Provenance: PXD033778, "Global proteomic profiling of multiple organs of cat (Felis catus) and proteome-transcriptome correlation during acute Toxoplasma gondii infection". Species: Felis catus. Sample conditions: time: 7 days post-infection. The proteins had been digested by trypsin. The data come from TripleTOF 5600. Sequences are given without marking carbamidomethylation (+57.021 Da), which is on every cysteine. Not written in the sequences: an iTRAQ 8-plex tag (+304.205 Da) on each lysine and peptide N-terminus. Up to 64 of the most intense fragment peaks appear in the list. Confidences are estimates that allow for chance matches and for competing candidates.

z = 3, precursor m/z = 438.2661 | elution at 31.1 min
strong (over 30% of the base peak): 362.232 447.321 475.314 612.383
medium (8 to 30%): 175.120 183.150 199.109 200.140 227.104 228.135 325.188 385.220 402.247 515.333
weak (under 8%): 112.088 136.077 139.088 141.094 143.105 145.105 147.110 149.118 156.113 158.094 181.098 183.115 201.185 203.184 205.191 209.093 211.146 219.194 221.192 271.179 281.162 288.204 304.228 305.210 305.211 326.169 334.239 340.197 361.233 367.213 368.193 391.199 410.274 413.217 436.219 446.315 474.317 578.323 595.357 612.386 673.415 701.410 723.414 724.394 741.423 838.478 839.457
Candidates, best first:
* GLPEPINLR [99%]
Modifications: only the fixed ones
Precursor mass error: -4.0 ppm
Intensity explained: 87%
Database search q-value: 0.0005
Neutral mass: 1311.776 Da
Residues whose order the peaks leave open: none
Interpreted peaks:
mz,ion
112.088,immonium R-17
158.094,y1-17
175.120,y1
183.150,internal LP-28
199.109,internal PE-28
200.140,internal IN-28
209.093,internal PE-18
211.146,internal LP
227.104,internal PE
228.135,internal IN
271.179,y2-17
288.204,y2
305.211,cleaved tag
325.188,internal PIN
334.239,a1
362.232,b1
385.220,y3-17
402.247,y3
447.321,a2
475.314,b2
515.333,y4
595.357,y5-17
612.383,y5
673.415,a4
701.410,b4
723.414,y6-18
724.394,y6-17
741.423,y6
838.478,y7